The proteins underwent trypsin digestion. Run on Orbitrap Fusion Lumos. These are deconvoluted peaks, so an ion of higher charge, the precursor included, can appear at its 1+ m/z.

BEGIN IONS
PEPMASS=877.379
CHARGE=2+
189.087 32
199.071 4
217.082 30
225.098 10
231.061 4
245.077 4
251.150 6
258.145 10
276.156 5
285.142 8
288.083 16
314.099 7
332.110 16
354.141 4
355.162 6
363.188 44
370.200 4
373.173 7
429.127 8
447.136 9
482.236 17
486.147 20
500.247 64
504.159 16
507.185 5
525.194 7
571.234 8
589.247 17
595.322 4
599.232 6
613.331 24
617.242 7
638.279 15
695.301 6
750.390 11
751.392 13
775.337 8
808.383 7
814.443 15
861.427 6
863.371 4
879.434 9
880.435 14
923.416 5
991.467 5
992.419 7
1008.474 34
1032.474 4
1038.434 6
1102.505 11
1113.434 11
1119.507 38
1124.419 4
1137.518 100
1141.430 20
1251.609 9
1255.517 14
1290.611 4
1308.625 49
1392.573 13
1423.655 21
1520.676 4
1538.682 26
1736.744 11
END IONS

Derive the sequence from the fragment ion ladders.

Precursor: m/z 877.379; charge: 2+; neutral mass: 1752.743 Da.

We read the y series from the C-terminus, starting from water plus a proton (19.018):
y2 276.156: +257.138 = a mass that would fit E + K, or R + T
y3 363.188: +87.032 = S
y4 500.247: +137.059 = H
y5 613.331: +113.084 = L/I
y6 750.390: +137.059 = H
y7 879.434: +129.044 = E
y8 1008.474: +129.040 = E
y9 1137.518: +129.044 = E
MH+ minus the last y ion: 616.23 = a gap (residues unknown)

Beginning at a proton (1.007), read the b ions from the N-terminus:
b2 217.082: +216.075 = a mass that would fit C + L/I, or D + T, or E + S
b3 332.110: +115.028 = D
b4 447.136: +115.026 = D
b5 504.159: +57.023 = G
b6 617.242: +113.083 = L/I
b 1141.430: +524.188 = a gap (residues unknown)

These singly charged ions give only part of the sequence: {216.075}DDGLEEEHLHS{257.138}. Read L as L or I.

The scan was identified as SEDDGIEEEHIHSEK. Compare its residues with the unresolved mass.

216.075: SE, 216.075 by calculation
257.138: EK, 257.138 by calculation
Total: 1752.744 Da calculated, 1752.743 Da from the precursor.

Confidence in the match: firm, 99%
Matched peaks: {"y2": 276.156, "y3": 363.188, "y4": 500.247, "y5": 613.331, "y6": 750.390, "y7": 879.434, "y8": 1008.474, "y9": 1137.518, "b2": 217.082, "b3": 332.110, "b4": 447.136, "b5": 504.159, "b6": 617.242, "b10": 1141.430, "y2-H2O": 258.145, "y4-H2O": 482.236, "y5-H2O": 595.322, "y7-H2O": 861.427, "y9-H2O": 1119.507, "b2-H2O": 199.071, "b3-H2O": 314.099, "b4-H2O": 429.127, "b5-H2O": 486.147, "b6-H2O": 599.232, "a2": 189.087, "a6": 589.247, "a10": 1113.434, "int(HS)": 225.098, "int(DD)": 231.061, "int(ED)": 245.077, "int(HI)": 251.150, "int(DDG)": 288.083, "int(HSE)": 354.141, "int(EEEH)": 525.194}